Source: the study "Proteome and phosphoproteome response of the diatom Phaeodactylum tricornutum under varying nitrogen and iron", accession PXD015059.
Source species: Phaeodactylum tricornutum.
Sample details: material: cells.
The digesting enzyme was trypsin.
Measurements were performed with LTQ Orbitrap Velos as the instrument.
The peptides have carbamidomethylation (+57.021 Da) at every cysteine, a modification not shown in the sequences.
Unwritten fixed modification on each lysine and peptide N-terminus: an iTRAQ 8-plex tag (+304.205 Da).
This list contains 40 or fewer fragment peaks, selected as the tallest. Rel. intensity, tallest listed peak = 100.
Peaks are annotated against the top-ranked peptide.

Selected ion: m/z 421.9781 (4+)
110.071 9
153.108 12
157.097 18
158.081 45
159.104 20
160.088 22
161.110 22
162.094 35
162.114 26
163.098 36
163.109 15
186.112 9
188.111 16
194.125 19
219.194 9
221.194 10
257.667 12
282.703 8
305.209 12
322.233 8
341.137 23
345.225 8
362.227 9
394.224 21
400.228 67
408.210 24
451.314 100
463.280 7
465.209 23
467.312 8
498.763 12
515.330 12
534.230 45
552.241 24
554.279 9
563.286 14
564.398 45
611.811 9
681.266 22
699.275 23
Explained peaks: 345.225 -> y3 +IGR | 515.330 -> y5 +GI | 498.763 -> y10++ | 563.286 -> y11++ +E | 611.811 -> y12++ +P | 408.210 -> y12+++ | 463.280 -> b2 +GT | 554.279 -> y11-H2O++ | 110.071 -> immonium H
Peptide call: GTPEEGGTHGIIGR [90%]
Mods: only the fixed ones | Molecular formula: C64[13C]7H117N22[15N]O24 | Precursor error: -0.8 ppm | Share of listed intensity explained: 12% | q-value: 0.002 | Measured neutral mass: 1683.883 Da | Order not fixed by the main ion series: G1-T2, E5-H9, G10-I11, I12-R14